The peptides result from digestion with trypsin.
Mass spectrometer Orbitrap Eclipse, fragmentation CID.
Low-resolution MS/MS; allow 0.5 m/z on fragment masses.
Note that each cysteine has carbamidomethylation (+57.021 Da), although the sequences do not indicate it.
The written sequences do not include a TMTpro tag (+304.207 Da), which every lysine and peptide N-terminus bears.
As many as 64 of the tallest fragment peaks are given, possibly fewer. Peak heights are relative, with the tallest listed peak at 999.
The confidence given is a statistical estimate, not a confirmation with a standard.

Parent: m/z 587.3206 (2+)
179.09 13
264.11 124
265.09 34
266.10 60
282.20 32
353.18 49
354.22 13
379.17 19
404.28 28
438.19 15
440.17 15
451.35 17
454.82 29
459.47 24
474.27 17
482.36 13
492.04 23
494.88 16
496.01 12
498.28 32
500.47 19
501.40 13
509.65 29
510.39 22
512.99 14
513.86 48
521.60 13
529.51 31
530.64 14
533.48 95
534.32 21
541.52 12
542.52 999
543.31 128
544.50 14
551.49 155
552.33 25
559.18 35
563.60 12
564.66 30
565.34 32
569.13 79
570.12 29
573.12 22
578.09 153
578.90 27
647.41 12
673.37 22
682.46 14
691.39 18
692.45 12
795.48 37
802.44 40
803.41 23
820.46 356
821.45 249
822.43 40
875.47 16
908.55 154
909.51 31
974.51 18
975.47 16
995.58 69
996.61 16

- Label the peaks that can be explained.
  y1 at 179.09, y2 at 266.10, y3 at 379.17, b1 at 404.28, b2 at 551.49, b4 at 795.48, b5 at 908.55, b6 at 995.58, b2-H2O at 533.48, precursor-H2O++ at 578.09, b2 isotope at 552.33, b5 isotope at 909.51, b6 isotope at 996.61

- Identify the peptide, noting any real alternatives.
  VFMLLSC
Reliability: firm, 99%